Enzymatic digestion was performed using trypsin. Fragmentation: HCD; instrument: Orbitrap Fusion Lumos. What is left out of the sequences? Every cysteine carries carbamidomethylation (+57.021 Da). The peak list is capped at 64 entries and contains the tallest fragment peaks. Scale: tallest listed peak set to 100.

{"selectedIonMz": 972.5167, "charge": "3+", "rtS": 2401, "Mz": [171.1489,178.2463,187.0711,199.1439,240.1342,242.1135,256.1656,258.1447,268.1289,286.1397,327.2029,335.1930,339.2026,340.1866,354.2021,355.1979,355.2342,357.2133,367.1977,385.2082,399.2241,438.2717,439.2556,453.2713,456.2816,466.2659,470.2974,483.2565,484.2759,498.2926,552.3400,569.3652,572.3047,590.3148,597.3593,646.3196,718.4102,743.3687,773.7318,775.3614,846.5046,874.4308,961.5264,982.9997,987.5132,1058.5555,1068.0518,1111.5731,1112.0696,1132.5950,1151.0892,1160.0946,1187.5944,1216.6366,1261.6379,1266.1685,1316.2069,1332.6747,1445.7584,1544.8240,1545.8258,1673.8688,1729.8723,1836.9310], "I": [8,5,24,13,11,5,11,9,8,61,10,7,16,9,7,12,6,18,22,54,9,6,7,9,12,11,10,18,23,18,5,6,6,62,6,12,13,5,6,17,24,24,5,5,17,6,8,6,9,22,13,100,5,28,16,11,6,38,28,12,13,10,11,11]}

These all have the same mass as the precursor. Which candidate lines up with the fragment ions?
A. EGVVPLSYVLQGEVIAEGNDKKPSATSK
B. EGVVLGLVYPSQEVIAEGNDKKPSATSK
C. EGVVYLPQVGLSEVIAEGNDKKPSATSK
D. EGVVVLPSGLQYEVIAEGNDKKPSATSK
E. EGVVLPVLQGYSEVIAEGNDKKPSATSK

D = EGVVVLPSGLQYEVIAEGNDKKPSATSK.

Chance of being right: 99%
Assignments: VV-CO internal 171.1489, b2 187.0711, VV internal 199.1439, PSG internal 242.1135, GVV internal 256.1656, a3 258.1447, b3-H2O 268.1289, b3 286.1397, y3 335.1930, LPSG internal 355.1979, GVVV internal 355.2342, a4 357.2133, b4-H2O 367.1977, b4 385.2082, a5 456.2816, b5-H2O 466.2659, PSGLQ internal 483.2565, b5 484.2759, a6 569.3652, y6-H2O 572.3047, y6 590.3148, b6 597.3593, PSGLQY internal 646.3196, y7 718.4102, y8 846.5046, y9 961.5264, y18²⁺ 982.9997, y10-NH3 1058.5555, y20²⁺ 1068.0518, y21²⁺ 1111.5731, y21²⁺ isotope 1112.0696, y11 1132.5950, y22-H2O²⁺ 1151.0892, y22²⁺ 1160.0946, y23²⁺ 1216.6366, y12 1261.6379, y24²⁺ 1266.1685, y13 1332.6747, y14 1445.7584, y15 1544.8240, y15 isotope 1545.8258, y16 1673.8688, y17 1836.9310